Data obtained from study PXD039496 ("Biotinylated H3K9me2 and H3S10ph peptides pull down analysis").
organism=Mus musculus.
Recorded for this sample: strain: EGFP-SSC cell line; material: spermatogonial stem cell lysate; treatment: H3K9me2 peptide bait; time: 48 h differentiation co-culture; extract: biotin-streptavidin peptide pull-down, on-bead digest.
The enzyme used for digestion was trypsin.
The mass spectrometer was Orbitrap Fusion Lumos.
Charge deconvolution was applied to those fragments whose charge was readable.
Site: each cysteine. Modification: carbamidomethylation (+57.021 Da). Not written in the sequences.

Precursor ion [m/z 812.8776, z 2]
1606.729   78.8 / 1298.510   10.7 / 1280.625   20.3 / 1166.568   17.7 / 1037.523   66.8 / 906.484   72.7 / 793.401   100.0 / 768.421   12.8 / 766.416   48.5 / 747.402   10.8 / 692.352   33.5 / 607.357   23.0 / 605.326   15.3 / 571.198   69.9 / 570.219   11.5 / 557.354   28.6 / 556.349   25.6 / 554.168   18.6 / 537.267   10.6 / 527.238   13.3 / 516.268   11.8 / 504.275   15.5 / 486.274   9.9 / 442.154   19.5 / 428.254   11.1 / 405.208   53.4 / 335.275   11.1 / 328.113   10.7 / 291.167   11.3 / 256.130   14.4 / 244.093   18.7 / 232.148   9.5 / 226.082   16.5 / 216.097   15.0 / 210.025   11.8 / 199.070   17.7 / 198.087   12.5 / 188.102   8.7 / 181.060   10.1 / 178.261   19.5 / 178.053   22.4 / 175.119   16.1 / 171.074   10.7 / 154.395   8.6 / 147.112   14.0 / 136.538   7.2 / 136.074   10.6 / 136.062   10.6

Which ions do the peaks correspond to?
y1 = 147.11, y3 = 291.17, y4 = 405.21, y5 = 504.28, y6 = 605.33, y7 = 692.35, y8 = 793.40, y9 = 906.48, y10 = 1037.52, y11 = 1166.57, b2 = 216.10, b2-H2O = 198.09, b2-NH3 = 199.07, b3-NH3 = 328.11, b4-NH3 = 442.15, b5-NH3 = 571.20, a2 = 188.10, int EN-H2O = 226.08, int EN = 244.09

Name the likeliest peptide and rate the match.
{"QSENEMLTSTVNGSK": "99%"}

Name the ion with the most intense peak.
m/z 793.401 is y8: the last 8 residues (TSTVNGSK), charge 1+.

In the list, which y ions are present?
y1, y3, y4, y5, y6, y7, y8, y9, y10 and y11.

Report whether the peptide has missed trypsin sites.
No, none.